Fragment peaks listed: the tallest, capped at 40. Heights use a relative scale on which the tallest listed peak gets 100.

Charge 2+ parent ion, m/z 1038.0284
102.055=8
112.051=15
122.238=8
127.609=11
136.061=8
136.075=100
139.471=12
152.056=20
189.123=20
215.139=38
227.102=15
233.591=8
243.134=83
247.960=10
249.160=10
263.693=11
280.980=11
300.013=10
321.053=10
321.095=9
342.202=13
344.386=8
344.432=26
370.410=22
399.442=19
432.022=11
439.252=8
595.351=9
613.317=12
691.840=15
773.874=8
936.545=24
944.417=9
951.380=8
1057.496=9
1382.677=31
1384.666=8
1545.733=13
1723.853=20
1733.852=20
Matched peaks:
189.123: y2
1733.852: y15
243.134: b2
342.202: b3
439.252: b4
936.545: b8
1723.853: b15
215.139: a2
227.102: int(PE)
595.351: int(PEVLR)
102.055: E immonium
136.075: Y immonium
Likeliest peptide: IEVPEVLRPYMN[Ammonia-loss]GLEYIG
Confidence: 35%
Observed mass: 2074.042 Da

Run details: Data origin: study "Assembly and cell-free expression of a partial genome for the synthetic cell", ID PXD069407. The sample was digested using trypsin. Spectra from Q Exactive.